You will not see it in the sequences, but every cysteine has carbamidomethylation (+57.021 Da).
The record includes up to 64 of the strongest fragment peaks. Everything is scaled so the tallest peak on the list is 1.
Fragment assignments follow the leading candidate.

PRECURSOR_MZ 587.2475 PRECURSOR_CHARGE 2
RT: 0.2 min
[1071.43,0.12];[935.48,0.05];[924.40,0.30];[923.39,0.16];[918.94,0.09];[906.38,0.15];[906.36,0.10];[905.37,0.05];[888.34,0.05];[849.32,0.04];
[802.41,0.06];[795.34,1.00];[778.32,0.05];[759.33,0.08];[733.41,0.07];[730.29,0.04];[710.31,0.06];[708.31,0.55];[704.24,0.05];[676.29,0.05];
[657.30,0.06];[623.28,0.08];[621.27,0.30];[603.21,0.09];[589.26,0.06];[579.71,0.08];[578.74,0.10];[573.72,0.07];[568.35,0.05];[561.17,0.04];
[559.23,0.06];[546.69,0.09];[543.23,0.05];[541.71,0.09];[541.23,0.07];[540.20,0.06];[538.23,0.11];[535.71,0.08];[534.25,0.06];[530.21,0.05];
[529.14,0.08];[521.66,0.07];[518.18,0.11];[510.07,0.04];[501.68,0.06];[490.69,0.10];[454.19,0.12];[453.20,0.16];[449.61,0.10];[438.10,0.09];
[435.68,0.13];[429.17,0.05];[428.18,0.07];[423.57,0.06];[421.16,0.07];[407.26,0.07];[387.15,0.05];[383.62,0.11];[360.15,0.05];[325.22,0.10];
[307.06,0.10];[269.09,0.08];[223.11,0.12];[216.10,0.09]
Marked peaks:
- 795.34: y7
- 708.31: y6
- 621.27: y5
- 453.20: y8-H2O++
- 923.39: y8
- 906.38: y8-NH3
- 223.11: a2
- 578.74: parent-NH3++
- 534.25: y4
- 905.37: y8-H2O
- 778.32: y7-NH3
Peptide candidates:
1) SYQSSSTEER [0.99]
Theoretical neutral mass: 1172.4946 Da
Mass error: -12.0 ppm
Matched intensity: 39%
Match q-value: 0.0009
Measured neutral mass: 1172.480 Da

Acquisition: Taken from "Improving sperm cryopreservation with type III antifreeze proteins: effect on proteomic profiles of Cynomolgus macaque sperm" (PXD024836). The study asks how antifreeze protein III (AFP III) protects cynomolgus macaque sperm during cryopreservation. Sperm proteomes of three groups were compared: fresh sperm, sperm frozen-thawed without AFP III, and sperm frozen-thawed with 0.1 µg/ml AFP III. Conditions of this sample: organism: Macaca fascicularis; material: sperm. Cleaved with trypsin. Data acquired on timsTOF Pro.